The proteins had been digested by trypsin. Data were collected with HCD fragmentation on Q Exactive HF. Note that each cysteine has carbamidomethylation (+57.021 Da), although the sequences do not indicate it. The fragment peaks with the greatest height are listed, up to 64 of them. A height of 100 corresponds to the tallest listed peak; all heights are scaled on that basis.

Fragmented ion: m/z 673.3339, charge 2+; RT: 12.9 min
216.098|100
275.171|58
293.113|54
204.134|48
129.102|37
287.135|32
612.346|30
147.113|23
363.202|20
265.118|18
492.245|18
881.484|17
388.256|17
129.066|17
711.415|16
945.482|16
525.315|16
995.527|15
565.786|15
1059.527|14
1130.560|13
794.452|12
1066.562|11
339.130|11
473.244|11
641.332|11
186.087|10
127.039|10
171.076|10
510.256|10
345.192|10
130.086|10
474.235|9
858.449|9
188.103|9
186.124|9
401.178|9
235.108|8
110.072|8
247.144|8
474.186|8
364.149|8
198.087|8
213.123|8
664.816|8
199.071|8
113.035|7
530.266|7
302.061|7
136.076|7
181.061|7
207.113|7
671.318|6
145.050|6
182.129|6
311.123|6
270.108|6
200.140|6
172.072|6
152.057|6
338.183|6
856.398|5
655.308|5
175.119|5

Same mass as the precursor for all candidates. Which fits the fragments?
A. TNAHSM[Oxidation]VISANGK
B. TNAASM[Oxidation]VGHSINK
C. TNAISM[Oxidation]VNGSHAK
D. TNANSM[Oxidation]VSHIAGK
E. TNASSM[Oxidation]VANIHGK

Option D. b and y ions that find a matching peak: 8 for A, 7 for B, 7 for C, 17 for D and 8 for E.

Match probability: 99%
Labelled peaks:
147.113	y1
204.134	y2
275.171	y3
388.256	y4
525.315	y5
612.346	y6
711.415	y7
858.449	y8
945.482	y9
473.244	y9^2+
1059.527	y10
530.266	y10^2+
1130.560	y11
565.786	y11^2+
216.098	b2
287.135	b3
401.178	b4
129.102	y1-H2O
130.086	y1-NH3
186.124	y2-H2O
794.452	y8-CH4SO
881.484	y9-CH4SO
995.527	y10-CH4SO
1066.562	y11-CH4SO
198.087	b2-H2O
199.071	b2-NH3
270.108	b3-NH3
188.103	a2
641.332	p-CH4SO^2+
664.816	p-NH3^2+
129.066	int AG
186.087	int NA
338.183	int SHI
110.072	imm(H)